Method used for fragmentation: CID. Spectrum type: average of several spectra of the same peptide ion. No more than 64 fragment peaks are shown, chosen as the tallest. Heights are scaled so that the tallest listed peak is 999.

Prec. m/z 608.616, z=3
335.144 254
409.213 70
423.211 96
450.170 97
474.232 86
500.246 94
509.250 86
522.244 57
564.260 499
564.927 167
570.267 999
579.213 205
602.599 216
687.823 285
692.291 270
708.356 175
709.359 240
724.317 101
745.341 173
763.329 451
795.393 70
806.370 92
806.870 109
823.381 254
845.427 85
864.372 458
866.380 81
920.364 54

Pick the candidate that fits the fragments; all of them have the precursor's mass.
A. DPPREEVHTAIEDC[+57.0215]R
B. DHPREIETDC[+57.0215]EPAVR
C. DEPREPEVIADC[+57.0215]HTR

A; DPPREEVHTAIEDC[+57.0215]R. Compare the matched b and y ions: 11 for A, 1 for B and 1 for C.

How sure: very strong, 99%
Explained peaks:
| m/z | ion |
|---|---|
| 335.144 | y2 |
| 409.213 | int. VHTA |
| 450.170 | y3 |
| 522.244 | b9-H2O^2 |
| 570.267 | y14^3 |
| 579.213 | y4 |
| 602.599 | precursor-H2O^3 |
| 687.823 | b12^2 |
| 692.291 | y5 |
| 708.356 | int. PPREEV |
| 724.317 | b6 |
| 745.341 | b13^2 |
| 763.329 | y6 |
| 795.393 | a7 |
| 806.370 | y13^2 |
| 806.870 | y13^2 13C |
| 823.381 | b7 |
| 864.372 | y7 |